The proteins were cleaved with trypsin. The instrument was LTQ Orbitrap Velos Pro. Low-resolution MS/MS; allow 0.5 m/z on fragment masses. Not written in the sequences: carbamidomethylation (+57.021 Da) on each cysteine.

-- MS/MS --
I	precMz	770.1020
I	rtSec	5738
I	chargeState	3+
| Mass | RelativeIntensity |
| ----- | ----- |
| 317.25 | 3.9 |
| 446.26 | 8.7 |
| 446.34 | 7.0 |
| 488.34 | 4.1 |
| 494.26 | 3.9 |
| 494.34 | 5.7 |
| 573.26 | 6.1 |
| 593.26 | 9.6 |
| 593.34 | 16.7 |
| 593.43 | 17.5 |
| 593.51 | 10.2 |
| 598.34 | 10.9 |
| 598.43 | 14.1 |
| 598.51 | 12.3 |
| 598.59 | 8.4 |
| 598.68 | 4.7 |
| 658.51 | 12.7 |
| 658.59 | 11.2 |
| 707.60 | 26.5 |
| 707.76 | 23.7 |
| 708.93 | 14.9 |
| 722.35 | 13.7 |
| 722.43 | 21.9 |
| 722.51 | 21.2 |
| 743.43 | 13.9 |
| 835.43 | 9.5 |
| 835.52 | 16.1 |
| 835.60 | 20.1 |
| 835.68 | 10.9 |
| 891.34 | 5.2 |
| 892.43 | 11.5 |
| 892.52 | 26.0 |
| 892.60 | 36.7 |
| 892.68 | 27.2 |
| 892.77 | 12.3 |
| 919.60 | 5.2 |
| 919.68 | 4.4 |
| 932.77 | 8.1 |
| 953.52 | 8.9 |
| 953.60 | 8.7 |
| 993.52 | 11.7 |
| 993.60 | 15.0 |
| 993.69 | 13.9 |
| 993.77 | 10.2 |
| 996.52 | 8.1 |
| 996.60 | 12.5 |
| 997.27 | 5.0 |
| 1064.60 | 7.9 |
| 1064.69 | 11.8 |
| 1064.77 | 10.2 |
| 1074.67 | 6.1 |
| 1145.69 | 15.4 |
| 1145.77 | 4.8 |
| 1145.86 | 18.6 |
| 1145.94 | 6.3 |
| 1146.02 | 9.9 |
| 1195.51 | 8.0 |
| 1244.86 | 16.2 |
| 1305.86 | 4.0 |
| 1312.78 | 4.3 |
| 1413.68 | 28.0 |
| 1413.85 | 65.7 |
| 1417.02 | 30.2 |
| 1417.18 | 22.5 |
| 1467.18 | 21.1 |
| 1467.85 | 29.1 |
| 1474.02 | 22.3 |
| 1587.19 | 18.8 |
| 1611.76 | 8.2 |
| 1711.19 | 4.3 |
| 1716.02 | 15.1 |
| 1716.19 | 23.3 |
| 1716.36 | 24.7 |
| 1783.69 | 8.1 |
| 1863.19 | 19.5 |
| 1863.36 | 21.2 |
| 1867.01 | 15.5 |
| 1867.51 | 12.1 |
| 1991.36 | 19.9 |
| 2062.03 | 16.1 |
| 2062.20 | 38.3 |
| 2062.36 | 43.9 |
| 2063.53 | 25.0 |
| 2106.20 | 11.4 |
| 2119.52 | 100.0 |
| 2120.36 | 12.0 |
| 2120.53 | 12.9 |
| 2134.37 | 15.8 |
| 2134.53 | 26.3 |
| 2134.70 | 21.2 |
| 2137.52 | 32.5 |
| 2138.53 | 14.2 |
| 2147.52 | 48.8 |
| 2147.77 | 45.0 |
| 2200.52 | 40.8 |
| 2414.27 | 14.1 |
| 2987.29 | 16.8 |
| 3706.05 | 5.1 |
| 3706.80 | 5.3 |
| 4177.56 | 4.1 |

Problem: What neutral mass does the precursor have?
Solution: 2307.284 Da, where the mass equals 3 times (m/z − 1.00728).

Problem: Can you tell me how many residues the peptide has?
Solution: Length: 22 residues.

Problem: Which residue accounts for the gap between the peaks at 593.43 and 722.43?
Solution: A gap of 129.00 fits glutamate (E), residue mass 129.04.

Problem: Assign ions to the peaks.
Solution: 317.25 -> y3+ | 446.26 -> y4+ | 494.34 -> b5+ | 593.43 -> y5+ | 658.51 -> b13++ | 707.76 -> y20-H2O+++ | 722.43 -> y6+ | 835.60 -> y7+ | 892.60 -> y8+ | 993.60 -> y9+ | 996.60 -> b19++ | 1064.69 -> y10+ | 1145.86 -> b11+ | 1244.86 -> b12+ | 1417.02 -> b14+ | 1474.02 -> b15+ | 1587.19 -> b16+ | 1716.36 -> b17+ | 1863.36 -> b18+ | 2134.53 -> b21+

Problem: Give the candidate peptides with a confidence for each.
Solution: {"AVPLIKPESPIVATGIEFEAAR": "99%"}